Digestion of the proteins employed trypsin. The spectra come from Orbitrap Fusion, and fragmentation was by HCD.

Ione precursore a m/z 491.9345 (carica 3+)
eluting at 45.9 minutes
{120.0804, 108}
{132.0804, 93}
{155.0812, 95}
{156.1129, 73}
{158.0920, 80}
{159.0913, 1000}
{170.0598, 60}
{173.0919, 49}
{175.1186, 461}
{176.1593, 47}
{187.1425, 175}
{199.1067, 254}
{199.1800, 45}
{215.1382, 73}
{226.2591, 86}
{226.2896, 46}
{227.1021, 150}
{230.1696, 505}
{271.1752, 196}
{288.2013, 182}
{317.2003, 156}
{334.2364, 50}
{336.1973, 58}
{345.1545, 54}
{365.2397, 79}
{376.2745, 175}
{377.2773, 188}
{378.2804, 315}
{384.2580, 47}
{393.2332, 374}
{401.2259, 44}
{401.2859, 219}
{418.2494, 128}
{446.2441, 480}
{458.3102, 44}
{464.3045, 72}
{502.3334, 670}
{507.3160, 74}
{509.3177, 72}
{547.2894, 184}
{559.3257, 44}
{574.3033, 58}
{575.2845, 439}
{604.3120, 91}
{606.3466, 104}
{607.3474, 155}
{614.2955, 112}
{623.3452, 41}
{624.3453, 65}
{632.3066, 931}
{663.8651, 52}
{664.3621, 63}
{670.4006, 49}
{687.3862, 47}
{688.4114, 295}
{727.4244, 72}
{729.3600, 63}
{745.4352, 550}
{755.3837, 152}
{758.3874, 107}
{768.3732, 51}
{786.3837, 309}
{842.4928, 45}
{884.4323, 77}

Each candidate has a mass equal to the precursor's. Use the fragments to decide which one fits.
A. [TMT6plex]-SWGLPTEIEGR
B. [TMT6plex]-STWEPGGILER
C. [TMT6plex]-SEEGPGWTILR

The answer is C.

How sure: 99%
Marked peaks:
175.12,y1
288.20,y2
401.29,y3
502.33,y4
688.41,y5
745.44,y6
842.49,y7
317.20,b1
446.24,b2
575.28,b3
632.31,b4
729.36,b5
786.38,b6
158.09,y1-NH3
271.18,y2-NH3
384.26,y3-NH3
670.40,y5-H2O
336.20,y5-NH3++
727.42,y6-H2O
614.30,b4-H2O
768.37,b6-H2O
418.25,a2
547.29,a3
604.31,a4
758.39,a6
155.08,internal GP
187.14,internal TI-CO
215.14,internal TI
345.15,internal GWT
159.09,W immonium
230.17,cleaved tag